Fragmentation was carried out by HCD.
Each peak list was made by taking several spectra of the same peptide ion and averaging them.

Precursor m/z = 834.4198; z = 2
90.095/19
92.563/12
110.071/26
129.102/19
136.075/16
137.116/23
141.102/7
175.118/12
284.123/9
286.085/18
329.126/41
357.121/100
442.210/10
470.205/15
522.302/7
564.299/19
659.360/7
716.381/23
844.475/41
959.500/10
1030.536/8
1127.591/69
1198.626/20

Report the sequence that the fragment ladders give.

Since the precursor at m/z 834.4198 has charge 2+, its neutral mass is 1666.825 Da.

y ions, from the C-terminus, starting at water plus a proton (19.018):
y1 175.118: +156.100 = R
y 522.302: +347.184 = an open gap
y 659.360: +137.058 = H
y 716.381: +57.021 = G
y 844.475: +128.094 = K
y 959.500: +115.025 = D
y 1030.536: +71.036 = A
y 1127.591: +97.055 = P
y 1198.626: +71.035 = A
How far from the last y ion to MH+? 469.21 = an open gap

The b series is read from the N-terminus and starts from a proton (1.007):
b 286.085: +285.078 = an open gap
b 357.121: +71.036 = A
b 470.205: +113.084 = L/I

Together the steps give <285.078>ALAPADKGH<347.184>R, with each open stretch written as its mass. Read L as L or I.

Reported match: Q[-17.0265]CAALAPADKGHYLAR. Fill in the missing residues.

Q[-17.0265]CA weighs 285.078, for the gap of 285.078.
YLA weighs 347.185, for the gap of 347.184.
Peptide mass: 1666.825 Da (calculated).

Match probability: 99%
Fragment matches:
175.12	y1 +R
522.30	y4 +YLA
659.36	y5 +H
716.38	y6 +G
844.48	y7 +K
959.50	y8 +D
1030.54	y9 +A
1127.59	y10 +P
564.30	y10++
1198.63	y11 +A
286.09	b3 +Q[-17.0265]CA
357.12	b4 +A
470.21	b5 +L
329.13	a4
442.21	a5
284.12	int. PAD
110.07	immonium H
136.08	immonium Y